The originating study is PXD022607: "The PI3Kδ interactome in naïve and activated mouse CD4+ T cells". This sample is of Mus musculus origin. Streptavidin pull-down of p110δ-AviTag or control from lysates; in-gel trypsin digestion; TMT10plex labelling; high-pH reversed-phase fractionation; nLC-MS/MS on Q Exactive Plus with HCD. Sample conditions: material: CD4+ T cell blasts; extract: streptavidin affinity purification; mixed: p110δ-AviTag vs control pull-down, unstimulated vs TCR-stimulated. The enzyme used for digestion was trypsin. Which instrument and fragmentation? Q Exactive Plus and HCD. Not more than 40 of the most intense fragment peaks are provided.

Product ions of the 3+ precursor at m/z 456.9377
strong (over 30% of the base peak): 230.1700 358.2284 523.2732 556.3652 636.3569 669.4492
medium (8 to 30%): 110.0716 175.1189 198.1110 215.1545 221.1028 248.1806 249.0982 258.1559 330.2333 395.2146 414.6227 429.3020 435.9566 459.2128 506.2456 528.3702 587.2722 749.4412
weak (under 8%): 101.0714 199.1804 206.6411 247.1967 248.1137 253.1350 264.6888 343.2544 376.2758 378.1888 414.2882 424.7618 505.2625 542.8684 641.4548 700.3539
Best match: (tmt)-QVVIIQHM(ox)R
P(correct): 99%
Other possibilities: none
Theoretical neutral mass: 1367.7910 Da
Bonds covered: 6 of 8
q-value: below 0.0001
Residues whose order the peaks leave open: H7-M8
Explained peaks:
ion	m/z
imm(Q)	101.0714
imm(H)	110.0716
y1	175.1189
tag ion	230.1700
y2-CH4SO	258.1559
a1	330.2333
b1	358.2284
y3-CH4SO	395.2146
a2	429.3020
y3	459.2128
y4-CH4SO	523.2732
a3	528.3702
b3	556.3652
y4	587.2722
y5-CH4SO	636.3569
a4	641.4548
b4	669.4492
y5	700.3539
y6-CH4SO	749.4412